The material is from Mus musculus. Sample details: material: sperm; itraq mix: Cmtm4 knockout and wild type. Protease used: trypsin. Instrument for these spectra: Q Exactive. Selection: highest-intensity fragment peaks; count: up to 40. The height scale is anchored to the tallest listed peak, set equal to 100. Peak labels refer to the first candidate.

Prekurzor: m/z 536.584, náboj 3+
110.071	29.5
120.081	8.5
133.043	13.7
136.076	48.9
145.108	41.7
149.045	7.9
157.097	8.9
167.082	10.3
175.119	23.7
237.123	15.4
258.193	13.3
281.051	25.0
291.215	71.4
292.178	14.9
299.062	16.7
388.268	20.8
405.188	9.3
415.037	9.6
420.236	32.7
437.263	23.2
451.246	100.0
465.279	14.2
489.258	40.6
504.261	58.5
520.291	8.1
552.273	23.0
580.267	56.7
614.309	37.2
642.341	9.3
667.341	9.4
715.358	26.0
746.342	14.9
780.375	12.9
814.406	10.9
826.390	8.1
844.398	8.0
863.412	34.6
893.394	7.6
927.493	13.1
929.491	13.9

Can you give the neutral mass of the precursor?
That works out to 1606.730 Da: (m/z − 1.00728) × 3.

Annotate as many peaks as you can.
y1+ (291.215), y2+ (451.246), y3+ (614.309), y4+ (715.358), y5+ (844.398), b1+ (292.178), b2+ (420.236), b3+ (580.267), b6+ (893.394), y5-H2O+ (826.390), b5-H2O+ (746.342), a3+ (552.273), imm(F) (120.081), imm(C(cam)) (133.043), imm(Y) (136.076), intact tag (145.108)

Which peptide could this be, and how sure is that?
[+144.1021]-FQC[+57.0215]PSETYC[+57.0215]K[+144.1021]
Confidence: firm
Other contenders: none found